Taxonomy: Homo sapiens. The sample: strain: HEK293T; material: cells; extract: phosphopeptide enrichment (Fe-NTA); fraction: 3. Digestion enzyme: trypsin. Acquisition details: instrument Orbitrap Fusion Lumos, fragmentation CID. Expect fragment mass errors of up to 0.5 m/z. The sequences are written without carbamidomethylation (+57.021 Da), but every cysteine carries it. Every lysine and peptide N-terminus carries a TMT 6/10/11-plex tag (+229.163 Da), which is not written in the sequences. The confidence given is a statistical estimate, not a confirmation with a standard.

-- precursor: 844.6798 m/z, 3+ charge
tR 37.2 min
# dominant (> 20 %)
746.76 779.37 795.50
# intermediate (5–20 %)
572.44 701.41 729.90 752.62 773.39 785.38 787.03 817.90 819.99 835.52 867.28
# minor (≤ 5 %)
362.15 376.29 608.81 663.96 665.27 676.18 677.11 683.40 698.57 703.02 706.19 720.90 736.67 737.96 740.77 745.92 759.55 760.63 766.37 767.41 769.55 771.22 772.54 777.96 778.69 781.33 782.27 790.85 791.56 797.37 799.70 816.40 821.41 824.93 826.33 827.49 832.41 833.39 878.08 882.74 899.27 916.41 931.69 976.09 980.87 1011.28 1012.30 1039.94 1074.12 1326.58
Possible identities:
1. GS[+79.9663]GGS[+79.9663]S[+79.9663]GDELREDDEPVK	strong, 90%
Modifications: phosphorylation on S2, phosphorylation on S5 and phosphorylation on S6
Chemical formula: C88[13C]8H159N24[15N]2O47P3
Precursor mass error: -3.8 ppm
Intensity explained: 11%
Bonds covered: 6 of 17
Protein: Hepatoma-derived growth factor-related protein 2 (HDGFL2, Q7Z4V5)
Measured neutral mass: 2531.018 Da
Fragment ions:
y1	376.29
y3	572.44
y8 2+	608.81
y4-H2O	683.40
y4	701.41
y10 2+	729.90
b12-H3PO4 2+	752.62
y5	816.40
b14-H3PO4 2+	867.28
b14 2+	916.41